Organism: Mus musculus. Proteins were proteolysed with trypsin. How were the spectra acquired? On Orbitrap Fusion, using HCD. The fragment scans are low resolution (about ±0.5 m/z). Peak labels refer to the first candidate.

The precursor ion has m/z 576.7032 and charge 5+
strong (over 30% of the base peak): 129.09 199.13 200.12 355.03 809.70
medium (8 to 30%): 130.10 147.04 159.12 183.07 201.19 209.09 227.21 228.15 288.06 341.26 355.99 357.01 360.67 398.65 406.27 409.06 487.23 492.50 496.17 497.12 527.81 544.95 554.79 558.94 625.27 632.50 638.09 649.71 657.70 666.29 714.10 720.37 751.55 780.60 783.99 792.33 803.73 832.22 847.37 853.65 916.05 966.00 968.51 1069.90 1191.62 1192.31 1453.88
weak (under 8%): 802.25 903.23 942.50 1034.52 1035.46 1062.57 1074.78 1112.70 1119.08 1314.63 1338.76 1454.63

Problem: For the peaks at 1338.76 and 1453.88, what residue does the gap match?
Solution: With a residue mass of 115.03, aspartate (D) matches the gap of 115.12.

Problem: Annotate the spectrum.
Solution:
129.09: y1-H2O
147.04: y1
159.12: Imm-W
199.13: a2
209.09: b2-H2O
227.21: b2
341.26: b3
360.67: y5++
406.27: y3
657.70: b13++
714.10: b14++ or y18+++
720.37: y5
751.55: y19+++
780.60: y20+++
783.99: y12++
809.70: y21+++
847.37: y22+++
966.00: y16++
1034.52: y17++
1062.57: y8
1069.90: y18++
1191.62: y9
1338.76: y10
1453.88: y11

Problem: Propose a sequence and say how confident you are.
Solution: IINLSSLAHVAGHIDFEDLNWQMKK
Estimated probability: 99%
Lower-ranked matches: none close

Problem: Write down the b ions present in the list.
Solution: b2, b3 and b13.

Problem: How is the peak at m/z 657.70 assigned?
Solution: It is b13++ at m/z 657.70: the first 13 residues (IINLSSLAHVAGH), charge 2+.

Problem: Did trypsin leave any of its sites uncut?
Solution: 1, namely after K24.